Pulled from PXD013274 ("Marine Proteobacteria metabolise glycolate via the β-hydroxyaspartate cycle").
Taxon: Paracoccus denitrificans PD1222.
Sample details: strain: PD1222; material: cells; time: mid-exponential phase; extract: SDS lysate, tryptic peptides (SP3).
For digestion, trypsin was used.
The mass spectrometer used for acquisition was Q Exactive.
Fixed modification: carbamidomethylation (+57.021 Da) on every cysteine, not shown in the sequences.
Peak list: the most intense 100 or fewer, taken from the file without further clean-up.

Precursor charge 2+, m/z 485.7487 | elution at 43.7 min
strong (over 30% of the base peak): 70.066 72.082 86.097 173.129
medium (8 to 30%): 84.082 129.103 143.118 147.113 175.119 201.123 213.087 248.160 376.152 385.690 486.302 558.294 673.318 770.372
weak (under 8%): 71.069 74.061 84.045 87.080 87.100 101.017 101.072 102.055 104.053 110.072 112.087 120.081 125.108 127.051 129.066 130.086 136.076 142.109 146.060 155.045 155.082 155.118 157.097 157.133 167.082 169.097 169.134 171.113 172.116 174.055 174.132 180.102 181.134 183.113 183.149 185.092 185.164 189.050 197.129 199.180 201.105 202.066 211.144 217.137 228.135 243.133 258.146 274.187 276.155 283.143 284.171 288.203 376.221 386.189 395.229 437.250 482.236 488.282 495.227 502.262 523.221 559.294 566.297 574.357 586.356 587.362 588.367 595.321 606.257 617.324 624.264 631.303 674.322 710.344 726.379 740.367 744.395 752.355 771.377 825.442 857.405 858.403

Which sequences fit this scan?
LSPDYFTK (confidence 99%)

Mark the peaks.
imm P = 70.07, imm P isotope = 71.07, imm T = 74.06, imm K-NH3 = 84.08, imm L/I = 86.10, imm L/I isotope = 87.10, imm F = 120.08, y1-H2O+ = 129.10, y1-NH3+ = 130.09, imm Y = 136.08, y1+ = 147.11, int. SP-CO = 157.10, int. SP-H2O = 167.08, a2+ = 173.13, a2+ isotope = 174.13, b2-H2O+ = 183.11, int. SP = 185.09, b2+ = 201.12, int. PD = 213.09, y2+ = 248.16, int. PDY = 376.15, y6++ = 385.69, y6++ isotope = 386.19, y3+ = 395.23, int. PDYF = 523.22, y4+ = 558.29, y4+ isotope = 559.29, int. PDYFT = 624.26, y5+ = 673.32, y5+ isotope = 674.32, y6-H2O+ = 752.36, y6+ = 770.37, y6+ isotope = 771.38, y7+ = 857.41, y7+ isotope = 858.40

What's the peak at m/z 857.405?
That peak, m/z 857.405, is y7+: the last 7 residues (SPDYFTK), charge 1+.